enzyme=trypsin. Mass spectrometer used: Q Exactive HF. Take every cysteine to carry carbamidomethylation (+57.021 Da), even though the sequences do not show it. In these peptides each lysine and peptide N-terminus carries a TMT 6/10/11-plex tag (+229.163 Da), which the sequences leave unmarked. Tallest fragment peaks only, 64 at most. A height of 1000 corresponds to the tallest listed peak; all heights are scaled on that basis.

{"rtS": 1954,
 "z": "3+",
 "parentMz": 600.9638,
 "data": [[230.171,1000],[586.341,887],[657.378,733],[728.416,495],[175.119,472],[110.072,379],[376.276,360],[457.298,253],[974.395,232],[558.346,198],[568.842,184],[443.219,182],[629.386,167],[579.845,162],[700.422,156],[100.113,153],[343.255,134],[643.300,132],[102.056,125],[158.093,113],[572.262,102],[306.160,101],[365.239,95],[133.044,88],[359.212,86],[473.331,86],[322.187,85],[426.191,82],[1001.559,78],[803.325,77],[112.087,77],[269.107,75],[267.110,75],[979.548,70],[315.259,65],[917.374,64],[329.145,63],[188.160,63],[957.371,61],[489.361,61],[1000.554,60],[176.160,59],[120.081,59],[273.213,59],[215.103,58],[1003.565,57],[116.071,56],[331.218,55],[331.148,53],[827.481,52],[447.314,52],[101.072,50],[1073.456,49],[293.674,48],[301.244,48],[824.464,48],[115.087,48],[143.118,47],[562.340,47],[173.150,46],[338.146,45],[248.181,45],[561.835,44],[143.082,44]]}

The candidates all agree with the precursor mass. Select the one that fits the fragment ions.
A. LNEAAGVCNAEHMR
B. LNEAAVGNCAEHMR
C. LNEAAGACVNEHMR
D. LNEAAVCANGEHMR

Answer B: LNEAAVGNCAEHMR. Matching the b and y ions to the spectrum gives 12 for A, 15 for B, 10 for C and 12 for D.

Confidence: 99%
Peak assignments:
102.056	imm E
110.072	imm H
112.087	imm R-NH3
115.087	int. AA-CO
133.044	imm C(cam)
143.082	int. AA
158.093	y1-NH3
175.119	y1
230.171	tag ion
267.110	int. EH
269.107	int. HM
306.160	y2
315.259	a1
338.146	int. AEH
343.255	b1
426.191	y3-NH3
443.219	y3
457.298	b2
558.346	a3
572.262	y4
586.341	b3
629.386	a4
643.300	y5
657.378	b4
700.422	a5
728.416	b5
803.325	y6
827.481	b6
917.374	y7
957.371	y8-NH3
974.395	y8
1073.456	y9